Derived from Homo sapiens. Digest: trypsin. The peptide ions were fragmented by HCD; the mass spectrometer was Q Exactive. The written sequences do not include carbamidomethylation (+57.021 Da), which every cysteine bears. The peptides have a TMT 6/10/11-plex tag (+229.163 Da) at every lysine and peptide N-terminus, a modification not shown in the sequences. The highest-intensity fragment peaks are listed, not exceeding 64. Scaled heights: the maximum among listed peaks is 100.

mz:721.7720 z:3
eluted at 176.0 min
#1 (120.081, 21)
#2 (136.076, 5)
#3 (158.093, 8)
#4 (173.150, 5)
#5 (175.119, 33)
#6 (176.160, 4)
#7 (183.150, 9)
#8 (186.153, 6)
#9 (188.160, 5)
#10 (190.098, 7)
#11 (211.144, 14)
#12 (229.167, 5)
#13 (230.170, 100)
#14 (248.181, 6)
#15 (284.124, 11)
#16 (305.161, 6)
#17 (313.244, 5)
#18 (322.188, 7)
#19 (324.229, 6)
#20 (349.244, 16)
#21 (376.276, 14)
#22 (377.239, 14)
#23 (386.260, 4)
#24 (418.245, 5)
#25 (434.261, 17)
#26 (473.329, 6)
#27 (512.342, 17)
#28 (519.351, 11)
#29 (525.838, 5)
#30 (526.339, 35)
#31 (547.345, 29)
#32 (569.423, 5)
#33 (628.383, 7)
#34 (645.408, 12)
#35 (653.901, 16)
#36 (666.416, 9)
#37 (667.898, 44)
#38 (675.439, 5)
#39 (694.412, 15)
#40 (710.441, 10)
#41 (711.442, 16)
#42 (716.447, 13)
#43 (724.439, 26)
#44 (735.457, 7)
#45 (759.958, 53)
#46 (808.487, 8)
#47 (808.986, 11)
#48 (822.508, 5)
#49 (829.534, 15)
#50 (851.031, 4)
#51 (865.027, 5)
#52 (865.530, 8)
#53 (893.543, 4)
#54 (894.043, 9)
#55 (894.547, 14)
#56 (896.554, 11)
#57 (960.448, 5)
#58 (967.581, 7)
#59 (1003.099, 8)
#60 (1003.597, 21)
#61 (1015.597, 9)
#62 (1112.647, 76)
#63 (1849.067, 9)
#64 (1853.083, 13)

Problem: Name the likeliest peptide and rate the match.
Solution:
  FGLFKPGEIAPLLFR (confidence 99%)

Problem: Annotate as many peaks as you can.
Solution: [(120.08, "imm. F"), (158.09, "y(1)-NH3"), (175.12, "y(1)"), (183.15, "internal PL-CO"), (211.14, "internal PL"), (230.17, "whole tag"), (284.12, "internal PGE"), (305.16, "y(2)-NH3"), (322.19, "y(2)"), (324.23, "internal PLL"), (349.24, "a(1)"), (377.24, "b(1)"), (418.25, "y(3)-NH3"), (434.26, "b(2)"), (512.34, "internal KPG"), (519.35, "a(3)"), (526.34, "b(5)^2"), (547.35, "b(3)"), (628.38, "y(5)-NH3"), (645.41, "y(5)"), (666.42, "a(4)"), (667.90, "b(8)^2"), (675.44, "internal GLFK"), (694.41, "b(4)"), (716.45, "y(6)"), (724.44, "b(9)^2"), (735.46, "y(11)^2"), (759.96, "b(10)^2"), (808.49, "b(11)^2"), (808.99, "y(12)^2"), (829.53, "y(7)"), (865.03, "b(12)^2"), (865.53, "y(13)^2"), (894.04, "y(14)^2"), (894.55, "y(14)^2 isotope"), (1015.60, "y(9)"), (1112.65, "y(10)")]

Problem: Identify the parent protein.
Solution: Osteoclast-associated immunoglobulin-like receptor (OSCAR, Q8IYS5), residues 62 to 76.

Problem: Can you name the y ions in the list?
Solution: y1, y2, y5, y6, y7, y9, y10, y11, y12, y13 and y14.

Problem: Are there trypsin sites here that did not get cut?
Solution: It has none.

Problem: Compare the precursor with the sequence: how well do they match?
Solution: The m/z should be 721.7747 in theory, so the error is -3.7 ppm.